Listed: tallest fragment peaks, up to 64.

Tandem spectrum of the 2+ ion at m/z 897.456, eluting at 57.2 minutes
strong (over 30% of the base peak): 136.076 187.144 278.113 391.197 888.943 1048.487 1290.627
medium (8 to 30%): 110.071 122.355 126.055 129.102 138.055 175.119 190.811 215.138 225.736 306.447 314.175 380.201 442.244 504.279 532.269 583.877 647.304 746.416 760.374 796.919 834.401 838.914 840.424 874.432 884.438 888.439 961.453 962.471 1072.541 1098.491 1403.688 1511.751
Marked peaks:
136.08 → Imm-Y
278.11 → b(2)
391.20 → b(3)
504.28 → b(4)
532.27 → y(4)
647.30 → y(5)
746.42 → b(5)
760.37 → y(6)
838.91 → b(13)^2
874.43 → y(7)
888.44 → prec-H2O^2
888.94 → prec-NH3^2
961.45 → y(8)
1048.49 → y(9)
1290.63 → y(10)
1403.69 → y(11)
Hits:
#1 YNILK(gg)SSNLDREEV (99%)
PTMs: a diglycine remnant of ubiquitin on K5; Elemental formula: C76H124N22O28; Intensity explained: 64%; Cleavages seen: 10 of 13; Order taken from the database: Y1-N2, R11-E13

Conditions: Taxon: Arabidopsis thaliana. The sample: material: seedling; treatment: dexamethasone (DEX); dose: 10 uM; time: 6 h; medium: Murashige and Skoog medium; extract: ubiquitin remnant (K-ε-GG) peptide immunoprecipitation. Digestion enzyme: trypsin. Fragment spectra were generated by HCD and measured on Q Exactive Plus.